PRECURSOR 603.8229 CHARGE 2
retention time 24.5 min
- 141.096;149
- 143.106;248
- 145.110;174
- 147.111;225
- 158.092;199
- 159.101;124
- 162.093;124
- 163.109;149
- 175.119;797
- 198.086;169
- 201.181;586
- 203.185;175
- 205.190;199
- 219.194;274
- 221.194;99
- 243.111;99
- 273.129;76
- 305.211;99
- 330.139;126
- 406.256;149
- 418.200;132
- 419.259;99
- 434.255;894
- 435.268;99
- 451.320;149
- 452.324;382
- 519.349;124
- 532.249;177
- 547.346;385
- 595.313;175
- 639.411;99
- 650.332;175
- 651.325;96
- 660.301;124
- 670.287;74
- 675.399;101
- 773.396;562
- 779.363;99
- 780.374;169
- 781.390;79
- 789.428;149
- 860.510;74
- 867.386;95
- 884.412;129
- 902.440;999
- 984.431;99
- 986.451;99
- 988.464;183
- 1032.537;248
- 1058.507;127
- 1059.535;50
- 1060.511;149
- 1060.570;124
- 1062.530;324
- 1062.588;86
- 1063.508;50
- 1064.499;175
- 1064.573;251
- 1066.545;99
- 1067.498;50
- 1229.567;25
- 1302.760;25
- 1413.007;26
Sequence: [iTRAQ8plex]-ELQNAGDR - 99%
Modified residues: an iTRAQ 8-plex tag on the N-terminus | Theoretical neutral mass: 1205.6307 Da | Bond coverage: 5 of 7 | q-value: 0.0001 | Source protein: Plectin (PLEC, Q15149) | Taxon: Homo sapiens | Precursor neutral mass: 1205.631 Da
Explained peaks: 175.119 y1; 418.200 y4; 532.249 y5; 660.301 y6; 773.396 y7; 434.255 b1; 547.346 b2; 675.399 b3; 789.428 b4; 1032.537 b7; 158.092 y1-NH3; 330.139 y3-NH3; 406.256 a1; 519.349 a2; 595.313 p-NH3^2+; 243.111 int(NAG); 305.211 tag ion

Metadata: The sample was taken from Homo sapiens. Sample conditions: strain: Calu-3; material: cells. Digestion protease: trypsin. Spectrometer: TripleTOF 5600.